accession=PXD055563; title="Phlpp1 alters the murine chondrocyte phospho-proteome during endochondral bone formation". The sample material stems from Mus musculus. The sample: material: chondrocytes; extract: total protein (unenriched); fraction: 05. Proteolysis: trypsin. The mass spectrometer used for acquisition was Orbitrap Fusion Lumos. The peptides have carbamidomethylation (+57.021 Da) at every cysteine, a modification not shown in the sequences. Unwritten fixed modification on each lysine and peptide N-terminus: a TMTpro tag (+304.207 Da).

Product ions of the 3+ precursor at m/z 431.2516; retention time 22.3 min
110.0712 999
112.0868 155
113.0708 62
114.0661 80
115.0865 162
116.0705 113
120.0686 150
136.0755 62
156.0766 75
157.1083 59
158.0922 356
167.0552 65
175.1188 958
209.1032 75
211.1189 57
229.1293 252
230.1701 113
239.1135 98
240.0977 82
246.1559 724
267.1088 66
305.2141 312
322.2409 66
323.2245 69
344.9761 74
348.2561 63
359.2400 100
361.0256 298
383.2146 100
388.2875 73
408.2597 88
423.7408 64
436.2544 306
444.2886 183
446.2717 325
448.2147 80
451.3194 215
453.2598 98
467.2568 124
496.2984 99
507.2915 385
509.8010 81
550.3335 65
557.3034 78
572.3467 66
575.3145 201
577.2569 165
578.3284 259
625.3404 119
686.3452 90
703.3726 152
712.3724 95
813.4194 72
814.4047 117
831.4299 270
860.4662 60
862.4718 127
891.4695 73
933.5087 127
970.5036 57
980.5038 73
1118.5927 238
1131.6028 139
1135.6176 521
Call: RQQESLAR (high, 99%)
Modifications: only the fixed ones
Molecular formula: C47[13C]7H95N17[15N]2O17
Calculated monoisotopic mass: 1290.7329 Da
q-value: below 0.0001
Neutral mass: 1290.733 Da
Order taken from the database: none
Assignments:
- 112.0868: immonium R-17
- 157.1083: y1-18
- 158.0922: y1-17
- 175.1188: y1
- 229.1293: y2-17
- 246.1559: y2
- 305.2141: tag ion
- 359.2400: y3
- 423.7408: b4^2
- 446.2717: y4
- 467.2568: b5^2
- 557.3034: y5-18
- 572.3467: b2-17
- 575.3145: y5
- 686.3452: y6-17
- 703.3726: y6
- 813.4194: y7-18
- 814.4047: y7-17
- 831.4299: y7
- 933.5087: b5